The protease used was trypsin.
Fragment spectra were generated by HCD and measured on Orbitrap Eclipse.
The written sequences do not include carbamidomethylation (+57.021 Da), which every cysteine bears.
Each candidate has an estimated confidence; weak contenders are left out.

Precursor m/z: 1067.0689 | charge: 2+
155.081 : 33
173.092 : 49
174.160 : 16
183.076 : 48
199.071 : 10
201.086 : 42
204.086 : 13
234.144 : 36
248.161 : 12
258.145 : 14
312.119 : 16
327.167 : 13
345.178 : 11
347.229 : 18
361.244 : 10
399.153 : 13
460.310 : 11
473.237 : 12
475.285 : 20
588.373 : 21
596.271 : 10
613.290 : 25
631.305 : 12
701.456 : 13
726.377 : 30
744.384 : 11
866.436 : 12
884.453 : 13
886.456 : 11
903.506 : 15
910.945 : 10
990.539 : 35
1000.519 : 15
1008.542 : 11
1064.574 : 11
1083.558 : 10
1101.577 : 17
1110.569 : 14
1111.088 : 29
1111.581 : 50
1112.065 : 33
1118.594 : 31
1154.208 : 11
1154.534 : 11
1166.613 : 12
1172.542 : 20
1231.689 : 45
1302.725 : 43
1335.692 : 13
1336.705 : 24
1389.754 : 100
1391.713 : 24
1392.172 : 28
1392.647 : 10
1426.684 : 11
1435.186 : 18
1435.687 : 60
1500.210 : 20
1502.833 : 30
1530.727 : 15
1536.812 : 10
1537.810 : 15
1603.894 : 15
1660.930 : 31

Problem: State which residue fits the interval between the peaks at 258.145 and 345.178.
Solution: Gap 87.033: serine (S), residue mass 87.032.

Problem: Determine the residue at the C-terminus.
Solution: Lysine, K.

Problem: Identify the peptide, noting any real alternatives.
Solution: SGLSQGTISALQSSDILNLTK
Reliability: almost certain

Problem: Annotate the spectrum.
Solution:
m/z 248.161: y2
m/z 258.145: b3
m/z 327.167: b4-H2O
m/z 345.178: b4
m/z 361.244: y3
m/z 473.237: b5
m/z 475.285: y4
m/z 588.373: y5
m/z 613.290: b7-H2O
m/z 631.305: b7
m/z 701.456: y6
m/z 726.377: b8-H2O
m/z 744.384: b8
m/z 884.453: b10-H2O
m/z 903.506: y8
m/z 990.539: y9
m/z 1101.577: y10-NH3
m/z 1118.594: y10
m/z 1231.689: y11
m/z 1302.725: y12
m/z 1389.754: y13
m/z 1502.833: y14
m/z 1603.894: y15
m/z 1660.930: y16

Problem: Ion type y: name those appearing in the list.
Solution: y2, y3, y4, y5, y6, y8, y9, y10, y11, y12, y13, y14, y15 and y16.

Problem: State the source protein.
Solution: E3 ubiquitin-protein ligase (A0A8C2N3Y1), residues 1964 to 1984 (shared; other genes: 3).

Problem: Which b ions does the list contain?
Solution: b3, b4, b5, b7 and b8.

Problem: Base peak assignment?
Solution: Ion: y13. m/z: 1389.754. Corresponds to the last 13 residues (SALQSSDILNLTK), charge 1+.